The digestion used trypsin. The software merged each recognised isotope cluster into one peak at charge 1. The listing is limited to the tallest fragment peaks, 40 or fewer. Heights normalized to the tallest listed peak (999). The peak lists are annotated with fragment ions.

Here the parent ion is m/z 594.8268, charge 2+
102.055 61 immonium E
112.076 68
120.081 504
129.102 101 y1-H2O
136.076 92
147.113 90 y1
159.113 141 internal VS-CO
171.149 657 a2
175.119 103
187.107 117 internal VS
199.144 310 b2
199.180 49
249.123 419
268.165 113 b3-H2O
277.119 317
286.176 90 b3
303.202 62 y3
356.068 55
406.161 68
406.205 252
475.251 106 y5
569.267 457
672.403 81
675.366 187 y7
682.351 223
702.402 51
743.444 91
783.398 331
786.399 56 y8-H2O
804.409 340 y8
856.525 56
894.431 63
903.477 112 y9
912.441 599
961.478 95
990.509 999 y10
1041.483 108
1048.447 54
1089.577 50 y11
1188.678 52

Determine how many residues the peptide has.
12 amino acid residues.

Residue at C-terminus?
The residue is lysine (K).

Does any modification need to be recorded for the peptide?
Negative.

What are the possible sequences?
  VVSVETVGDGVK - 99%

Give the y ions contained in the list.
y1, y3, y5, y7, y8, y9, y10 and y11.

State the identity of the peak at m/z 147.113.
m/z 147.113 is y1: the last residue (K), charge 1+.

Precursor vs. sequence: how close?
The calculated m/z equals 594.8272; accordingly, the error equals -0.6 ppm.